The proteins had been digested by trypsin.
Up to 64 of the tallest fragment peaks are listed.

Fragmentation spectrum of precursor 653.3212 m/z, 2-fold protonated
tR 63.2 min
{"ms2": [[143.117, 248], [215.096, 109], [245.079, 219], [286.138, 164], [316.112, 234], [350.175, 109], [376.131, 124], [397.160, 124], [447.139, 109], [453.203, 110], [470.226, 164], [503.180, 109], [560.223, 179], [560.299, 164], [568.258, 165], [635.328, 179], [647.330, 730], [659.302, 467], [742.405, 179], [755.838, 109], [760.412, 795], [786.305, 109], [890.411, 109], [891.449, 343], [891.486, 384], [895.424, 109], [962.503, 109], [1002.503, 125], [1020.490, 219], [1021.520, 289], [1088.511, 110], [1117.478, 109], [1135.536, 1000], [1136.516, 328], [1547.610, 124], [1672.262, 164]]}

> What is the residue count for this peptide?
12 residues long.

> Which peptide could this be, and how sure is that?
AVDEMLSNDIAK - 99%

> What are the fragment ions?
| m/z | ion |
|---|---|
| 1135.54 | y10 |
| 760.41 | y7 |
| 647.33 | y6 |
| 659.30 | b6 |
| 891.45 | y8 |
| 143.12 | a2 |
| 1020.49 | y9 |
| 742.41 | y7-H2O |
| 568.26 | y10++ |
| 286.14 | b3 |
| 560.30 | y5 |
| 1002.50 | y9-H2O |

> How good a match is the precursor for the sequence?
Calculation gives m/z 653.3214, hence an error of -0.3 ppm.

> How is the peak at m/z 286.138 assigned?
What appears at m/z 286.138 is b3, namely the first 3 residues (AVD), charge 1+.